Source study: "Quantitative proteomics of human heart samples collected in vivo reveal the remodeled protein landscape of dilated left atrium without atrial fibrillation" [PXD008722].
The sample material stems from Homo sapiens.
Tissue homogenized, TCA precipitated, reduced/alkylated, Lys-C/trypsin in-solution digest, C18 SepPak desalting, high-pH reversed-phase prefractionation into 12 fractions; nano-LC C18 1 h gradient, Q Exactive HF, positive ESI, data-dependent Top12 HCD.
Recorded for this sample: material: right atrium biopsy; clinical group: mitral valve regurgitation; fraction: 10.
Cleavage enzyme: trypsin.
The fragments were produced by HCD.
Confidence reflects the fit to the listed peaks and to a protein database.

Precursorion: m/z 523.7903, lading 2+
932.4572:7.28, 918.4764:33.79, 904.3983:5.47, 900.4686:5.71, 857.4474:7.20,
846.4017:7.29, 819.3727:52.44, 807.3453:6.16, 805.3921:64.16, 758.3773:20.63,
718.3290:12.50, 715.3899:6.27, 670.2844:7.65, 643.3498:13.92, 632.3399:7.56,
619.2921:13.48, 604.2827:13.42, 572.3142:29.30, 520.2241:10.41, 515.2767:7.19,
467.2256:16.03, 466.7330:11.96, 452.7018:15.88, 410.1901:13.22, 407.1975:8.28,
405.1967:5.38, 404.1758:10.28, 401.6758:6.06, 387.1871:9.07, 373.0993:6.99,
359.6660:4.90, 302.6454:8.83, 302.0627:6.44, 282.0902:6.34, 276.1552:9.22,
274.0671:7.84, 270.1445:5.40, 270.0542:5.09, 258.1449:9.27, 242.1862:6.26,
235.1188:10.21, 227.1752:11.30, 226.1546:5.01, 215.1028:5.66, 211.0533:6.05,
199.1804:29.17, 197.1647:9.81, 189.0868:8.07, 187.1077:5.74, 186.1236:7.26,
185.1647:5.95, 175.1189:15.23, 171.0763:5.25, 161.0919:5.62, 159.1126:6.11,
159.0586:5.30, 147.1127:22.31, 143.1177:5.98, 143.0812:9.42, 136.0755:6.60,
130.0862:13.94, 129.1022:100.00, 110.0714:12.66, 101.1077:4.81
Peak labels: 147.1127 [y_1 +K] | 276.1552 [y_2 +E] | 405.1967 [y_3 +Q[+0.9840]] | 520.2241 [y_4 +D] | 619.2921 [y_5 +V] | 805.3921 [y_7 +SV] | 918.4764 [y_8 +L] | 242.1862 [b_2 +KL] | 900.4686 [b_8] | 129.1022 [y_1-H2O] | 130.0862 [y_1-NH3] | 258.1449 [y_2-H2O] | 387.1871 [y_3-H2O] | 101.1077 [a_1] | 515.2767 [parent-NH3(2+)]
Leading candidate: KLSVVDQ[+0.9840]EK
Chance of being right: 99%
Modifications: deamidation on Q7 | Elemental formula: C45H79N11O17 | Calculated mass: 1045.5655 Da | Error: +0.5 ppm | Backbone bonds with an ion: 7 of 8 | Order not fixed by the main ion series: S3-V4